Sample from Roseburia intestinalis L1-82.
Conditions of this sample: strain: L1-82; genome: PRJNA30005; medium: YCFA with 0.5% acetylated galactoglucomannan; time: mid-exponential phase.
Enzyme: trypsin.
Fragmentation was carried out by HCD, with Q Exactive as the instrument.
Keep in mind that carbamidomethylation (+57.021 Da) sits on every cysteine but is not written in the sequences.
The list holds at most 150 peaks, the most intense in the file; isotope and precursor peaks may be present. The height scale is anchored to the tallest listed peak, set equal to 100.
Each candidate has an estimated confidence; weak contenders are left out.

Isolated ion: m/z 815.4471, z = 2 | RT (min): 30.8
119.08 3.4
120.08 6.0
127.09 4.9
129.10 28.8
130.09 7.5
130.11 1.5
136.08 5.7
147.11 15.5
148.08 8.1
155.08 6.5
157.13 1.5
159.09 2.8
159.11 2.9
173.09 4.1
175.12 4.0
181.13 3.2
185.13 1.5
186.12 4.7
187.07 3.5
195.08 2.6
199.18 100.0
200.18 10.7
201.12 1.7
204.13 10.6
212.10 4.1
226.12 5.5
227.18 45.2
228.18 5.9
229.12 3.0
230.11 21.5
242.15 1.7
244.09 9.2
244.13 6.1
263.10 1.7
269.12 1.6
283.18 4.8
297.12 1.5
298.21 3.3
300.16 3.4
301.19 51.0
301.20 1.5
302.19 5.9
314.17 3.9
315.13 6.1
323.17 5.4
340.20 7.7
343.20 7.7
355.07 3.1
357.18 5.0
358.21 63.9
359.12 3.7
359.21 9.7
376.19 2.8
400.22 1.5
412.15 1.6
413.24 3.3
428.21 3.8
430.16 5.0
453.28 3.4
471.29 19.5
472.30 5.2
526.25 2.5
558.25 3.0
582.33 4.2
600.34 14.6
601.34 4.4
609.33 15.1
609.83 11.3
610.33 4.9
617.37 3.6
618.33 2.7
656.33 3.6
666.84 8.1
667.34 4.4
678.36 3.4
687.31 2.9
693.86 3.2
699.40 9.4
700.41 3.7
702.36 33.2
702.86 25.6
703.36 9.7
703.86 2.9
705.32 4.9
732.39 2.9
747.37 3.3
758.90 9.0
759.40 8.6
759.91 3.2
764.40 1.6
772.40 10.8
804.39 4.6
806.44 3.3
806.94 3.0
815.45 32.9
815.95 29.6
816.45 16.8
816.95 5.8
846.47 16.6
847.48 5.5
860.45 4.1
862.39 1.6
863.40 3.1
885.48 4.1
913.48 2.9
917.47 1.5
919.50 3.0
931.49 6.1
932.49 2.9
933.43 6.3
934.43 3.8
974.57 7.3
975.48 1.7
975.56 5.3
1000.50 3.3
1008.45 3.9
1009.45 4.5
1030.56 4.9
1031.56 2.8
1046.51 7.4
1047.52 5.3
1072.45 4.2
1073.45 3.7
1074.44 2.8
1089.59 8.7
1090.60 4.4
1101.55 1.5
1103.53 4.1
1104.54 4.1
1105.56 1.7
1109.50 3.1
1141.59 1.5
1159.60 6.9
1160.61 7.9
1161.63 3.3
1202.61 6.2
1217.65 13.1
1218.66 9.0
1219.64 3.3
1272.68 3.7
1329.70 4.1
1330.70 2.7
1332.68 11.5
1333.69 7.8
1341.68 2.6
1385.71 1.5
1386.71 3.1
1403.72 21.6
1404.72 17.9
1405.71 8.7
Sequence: LIADGADKFVEIGPGK
Assignment confidence: 99%
Mods: none | Calculated mass: 1628.8774 Da | Mass error: +1.4 ppm | Neutral mass: 1628.880 Da
Labelled peaks:
* 199.18 = a2
* 358.21 = y4
* 301.19 = y3
* 227.18 = b2
* 702.36 = y14++
* 815.45 = precursor++
* 815.95 = precursor++ iso1
* 129.10 = y1-H2O
* 702.86 = y14++ iso1
* 1403.72 = y14
* 471.29 = y5
* 1404.72 = y14 iso1
* 816.45 = precursor++ iso2
* 846.47 = y8
* 147.11 = y1
* 609.33 = y12++
* 600.34 = y6
* 1217.65 = y12
* 1332.68 = y13
* 609.83 = y12++ iso1
* 200.18 = a2 iso1
* 204.13 = y2
* 359.21 = y4 iso1
* 703.36 = y14++ iso2
* 699.40 = y7
* 244.09 = int. ADG
* 1218.66 = y12 iso1
* 758.90 = y15++
* 1089.59 = y10
* 1405.71 = y14 iso2
* 759.40 = y15++ iso1
* 666.84 = y13++
* 1160.61 = b11 iso1
* 1333.69 = y13 iso1
* 340.20 = y4-H2O
* 130.09 = y1-NH3
* 974.57 = y9
* 1159.60 = b11
* 155.08 = int. GP
* 244.13 = int. DK
* 315.13 = int. ADGA
* 931.49 = b9
* 120.08 = Imm-F
* 228.18 = b2 iso1
* 302.19 = y3 iso1
* 816.95 = precursor++ iso3
* 847.48 = y8 iso1
* 975.56 = y9 iso1
* 472.30 = y5 iso1
* 357.18 = int. IADG
* 127.09 = int. GP-CO
* 1030.56 = b10
* 610.33 = y12++ iso2
* 283.18 = y3-H2O
* 186.12 = y2-H2O
* 667.34 = y13++ iso1
* 601.34 = y6 iso1
* 1090.60 = y10 iso1
* 582.33 = y6-H2O
* 212.10 = int. GPG
* 1329.70 = b13
* 1272.68 = b12
* 359.12 = int. DGAD
* 700.41 = y7 iso1
* 656.33 = b7
* 187.07 = int. AD
* 300.16 = int. IAD
* 413.24 = b4
* 298.21 = b3
* 806.44 = precursor-H2O++
* 759.91 = y15++ iso2
* 229.12 = int. VE
* 806.94 = precursor-H2O++ iso1
* 932.49 = b9 iso1
* 913.48 = b9-H2O
* 703.86 = y14++ iso3
* 376.19 = int. FVE
* 1031.56 = b10 iso1
* 1330.70 = b13 iso1
* 201.12 = int. VE-CO
* 130.11 = y1-H2O iso1
* 185.13 = int. IA
* 1141.59 = b11-H2O
* 1385.71 = y14-H2O
* 157.13 = int. IA-CO